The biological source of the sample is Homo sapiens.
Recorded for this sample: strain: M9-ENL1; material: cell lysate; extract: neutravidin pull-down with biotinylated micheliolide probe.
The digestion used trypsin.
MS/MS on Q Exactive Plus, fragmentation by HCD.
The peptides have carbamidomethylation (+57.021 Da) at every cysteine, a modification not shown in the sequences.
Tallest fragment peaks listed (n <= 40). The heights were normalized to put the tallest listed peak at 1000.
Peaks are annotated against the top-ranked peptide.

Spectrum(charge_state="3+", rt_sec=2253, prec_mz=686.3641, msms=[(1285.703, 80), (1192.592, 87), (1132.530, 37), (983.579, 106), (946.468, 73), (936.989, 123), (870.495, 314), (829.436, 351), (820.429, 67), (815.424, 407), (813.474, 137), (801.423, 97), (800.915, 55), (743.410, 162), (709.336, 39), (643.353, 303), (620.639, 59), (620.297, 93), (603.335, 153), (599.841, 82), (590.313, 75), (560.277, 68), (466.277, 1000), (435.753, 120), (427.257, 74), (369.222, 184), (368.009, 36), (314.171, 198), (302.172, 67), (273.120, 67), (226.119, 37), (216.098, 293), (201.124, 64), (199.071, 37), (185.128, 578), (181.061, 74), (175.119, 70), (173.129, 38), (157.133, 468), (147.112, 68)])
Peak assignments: y1+ at 175.119 | y3+ at 369.222 | y4+ at 466.277 | y5+ at 603.335 | y5++ at 302.172 | y7+ at 813.474 | y8+ at 870.495 | y8++ at 435.753 | y9+ at 983.579 | y11++ at 599.841 | y12+ at 1285.703 | y12++ at 643.353 | y14++ at 743.410 | y16++ at 829.436 | y18++ at 936.989 | b2+ at 185.128 | y16-H2O++ at 820.429 | a2+ at 157.133 | int(SI-CO) at 173.129 | int(SI) at 201.124 | int(SQ) at 216.098 | int(SQG) at 273.120
First choice: LASQGDSISSQLGPIHPPPR (0.99)
Elemental formula: C89H145N27O29
Share of listed intensity explained: 75%
Cleavages seen: 12 of 19
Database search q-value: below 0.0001
Source protein: Far upstream element-binding protein 2 (KHSRP, Q92945)
Residues: 123-142
Species: Homo sapiens